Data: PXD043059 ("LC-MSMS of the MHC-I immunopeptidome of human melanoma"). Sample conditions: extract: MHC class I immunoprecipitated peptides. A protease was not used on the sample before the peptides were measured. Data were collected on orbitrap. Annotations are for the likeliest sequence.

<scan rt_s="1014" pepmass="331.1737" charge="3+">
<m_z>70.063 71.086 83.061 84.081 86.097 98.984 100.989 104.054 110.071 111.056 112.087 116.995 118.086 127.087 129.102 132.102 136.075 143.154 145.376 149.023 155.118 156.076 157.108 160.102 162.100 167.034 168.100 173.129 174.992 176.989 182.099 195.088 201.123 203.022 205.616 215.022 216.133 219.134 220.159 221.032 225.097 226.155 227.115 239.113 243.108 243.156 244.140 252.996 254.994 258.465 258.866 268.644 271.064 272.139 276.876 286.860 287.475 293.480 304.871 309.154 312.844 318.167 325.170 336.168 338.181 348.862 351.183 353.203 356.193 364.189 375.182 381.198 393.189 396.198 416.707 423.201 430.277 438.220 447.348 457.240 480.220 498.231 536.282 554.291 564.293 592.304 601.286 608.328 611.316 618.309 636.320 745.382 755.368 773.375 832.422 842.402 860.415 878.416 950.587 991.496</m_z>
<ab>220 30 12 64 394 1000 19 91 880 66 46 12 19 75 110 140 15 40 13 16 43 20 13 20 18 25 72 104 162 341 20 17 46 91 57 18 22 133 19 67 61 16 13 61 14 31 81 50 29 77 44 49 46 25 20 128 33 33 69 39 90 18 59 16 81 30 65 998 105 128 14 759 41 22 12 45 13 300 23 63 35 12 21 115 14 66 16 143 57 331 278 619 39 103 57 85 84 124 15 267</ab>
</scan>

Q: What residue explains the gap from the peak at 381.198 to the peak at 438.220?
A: The interval measures 57.022 and matches glycine (G), residue mass 57.021.

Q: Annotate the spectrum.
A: 132.10 (y1); 219.13 (y2); 356.19 (y3); 457.24 (y4); 554.29 (y5); 611.32 (y6); 244.14 (b2); 381.20 (b3); 438.22 (b4); 636.32 (b6); 773.38 (b7); 860.42 (b8); 201.12 (y2-18); 338.18 (y3-18); 536.28 (y5-18); 268.64 (y5-18^2); 227.12 (b2-17); 182.10 (b3-18^2); 618.31 (b6-18); 755.37 (b7-18); 842.40 (b8-18); 353.20 (a3); 608.33 (a6); 745.38 (a7); 832.42 (a8); 325.17 (precursor-18^3); 195.09 (int HG); 225.10 (int SH); 239.11 (int TH); 336.17 (int PTH); 393.19 (int HGPT); 423.20 (int PTHS); 70.06 (imm(P)); 86.10 (imm(L/I)); 110.07 (imm(H)); 112.09 (imm(R-17))

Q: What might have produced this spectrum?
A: RSHGPTHSL (secure, 99%)

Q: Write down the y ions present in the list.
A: y1, y2, y3, y4, y5 and y6.